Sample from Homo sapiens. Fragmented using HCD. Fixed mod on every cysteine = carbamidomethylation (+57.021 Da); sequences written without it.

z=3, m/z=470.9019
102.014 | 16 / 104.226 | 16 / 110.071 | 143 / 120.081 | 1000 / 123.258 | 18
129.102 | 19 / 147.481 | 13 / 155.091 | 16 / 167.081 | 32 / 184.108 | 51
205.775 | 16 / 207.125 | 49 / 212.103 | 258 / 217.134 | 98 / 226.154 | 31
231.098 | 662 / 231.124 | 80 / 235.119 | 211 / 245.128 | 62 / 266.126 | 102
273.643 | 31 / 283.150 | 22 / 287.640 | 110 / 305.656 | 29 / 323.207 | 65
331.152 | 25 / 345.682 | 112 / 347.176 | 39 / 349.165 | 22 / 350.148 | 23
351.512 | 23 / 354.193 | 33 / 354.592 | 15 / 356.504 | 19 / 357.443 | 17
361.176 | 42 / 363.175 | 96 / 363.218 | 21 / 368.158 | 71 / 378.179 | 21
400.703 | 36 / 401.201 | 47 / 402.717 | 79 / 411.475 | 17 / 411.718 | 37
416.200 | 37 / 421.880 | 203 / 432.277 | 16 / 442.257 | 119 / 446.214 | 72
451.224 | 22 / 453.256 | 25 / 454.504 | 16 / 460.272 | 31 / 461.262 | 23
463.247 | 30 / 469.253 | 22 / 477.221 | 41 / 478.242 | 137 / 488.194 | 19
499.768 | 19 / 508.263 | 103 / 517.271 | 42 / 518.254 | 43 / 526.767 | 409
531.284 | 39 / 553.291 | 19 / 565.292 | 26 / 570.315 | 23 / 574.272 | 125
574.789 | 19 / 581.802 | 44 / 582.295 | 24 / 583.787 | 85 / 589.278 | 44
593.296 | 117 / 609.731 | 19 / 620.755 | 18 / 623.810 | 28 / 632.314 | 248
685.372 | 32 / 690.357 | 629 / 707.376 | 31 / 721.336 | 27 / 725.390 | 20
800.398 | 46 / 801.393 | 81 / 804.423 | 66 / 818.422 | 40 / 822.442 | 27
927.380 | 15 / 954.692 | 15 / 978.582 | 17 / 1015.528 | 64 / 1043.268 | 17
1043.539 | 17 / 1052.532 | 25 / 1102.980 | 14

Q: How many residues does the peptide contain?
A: Its length is 12 residues.

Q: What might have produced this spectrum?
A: FPNPHQPPKHPD
Assignment confidence: 99%

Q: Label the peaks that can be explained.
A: 110.071 -> H immonium; 120.081 -> F immonium; 184.108 -> internal PN-CO; 207.125 -> internal PH-CO; 212.103 -> internal PN; 217.134 -> a2; 226.154 -> internal PK; 231.098 -> y2; 235.119 -> internal PH; 245.128 -> b2; 266.126 -> internal HQ; 323.207 -> internal PPK; 345.682 -> y6++; 349.165 -> internal NPH; 350.148 -> y3-H2O; 351.512 -> y9+++; 361.176 -> b6++; 363.175 -> internal PHQ; 368.158 -> y3; 400.703 -> b7-H2O++; 401.201 -> y7-NH3++; 421.880 -> y11+++; 446.214 -> internal PNPH; 477.221 -> internal NPHQ; 478.242 -> y8++; 518.254 -> y9-NH3++; 526.767 -> y9++; 574.272 -> internal PNPHQ; 574.789 -> y10-H2O++; 581.802 -> b10-H2O++; 582.295 -> b10-NH3++; 583.787 -> y10++; 593.296 -> y5; 623.810 -> y11-NH3++; 632.314 -> y11++; 690.357 -> y6; 721.336 -> b6; 800.398 -> b7-H2O; 801.393 -> y7-NH3; 818.422 -> y7; 1043.539 -> b9; 1052.532 -> y9